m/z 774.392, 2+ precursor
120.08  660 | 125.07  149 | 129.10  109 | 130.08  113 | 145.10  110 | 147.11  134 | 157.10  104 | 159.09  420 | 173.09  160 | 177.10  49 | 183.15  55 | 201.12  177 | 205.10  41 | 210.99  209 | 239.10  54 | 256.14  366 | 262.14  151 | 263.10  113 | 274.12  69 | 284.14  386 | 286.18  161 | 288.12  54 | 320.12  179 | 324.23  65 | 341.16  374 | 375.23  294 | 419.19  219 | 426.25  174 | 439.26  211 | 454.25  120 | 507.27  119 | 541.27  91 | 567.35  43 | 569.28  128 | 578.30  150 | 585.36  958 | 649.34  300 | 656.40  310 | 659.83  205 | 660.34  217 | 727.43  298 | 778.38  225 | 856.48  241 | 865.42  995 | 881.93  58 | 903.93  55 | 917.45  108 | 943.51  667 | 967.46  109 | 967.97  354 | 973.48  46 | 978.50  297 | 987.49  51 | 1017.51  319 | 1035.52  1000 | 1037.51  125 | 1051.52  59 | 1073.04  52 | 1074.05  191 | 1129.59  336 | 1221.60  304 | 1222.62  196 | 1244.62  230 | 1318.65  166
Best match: VGFDWSEAAPILDK
Conf.: very high
Mods: none
Chemical formula: C72H106N16O22
Monoisotopic mass: 1546.7668 Da
Backbone bonds with an ion: 11 of 13
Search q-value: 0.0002
Protein match: Nucleoside triphosphate pyrophosphohydrolase (BruAb1_1072, Q57D69)
Position in protein: 170-183
Protein's organism: Brucella abortus
Annotation: y1 147.11; y2 262.14; y3 375.23; y5 585.36; y6 656.40; y7 727.43; y8 856.48; y9 943.51; y10 1129.59; y11 1244.62; b2 157.10; b4 419.19; y5-H2O 567.35; a2 129.10; SEA internal 288.12; GFD internal 320.12; PIL internal 324.23; PILD internal 439.26; F immonium 120.08; W immonium 159.09

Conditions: Sample organism: Brucella abortus. Experimental condition: strain: 104-M; material: cells. The digest was prepared with trypsin. For these measurements the instrument was Q Exactive.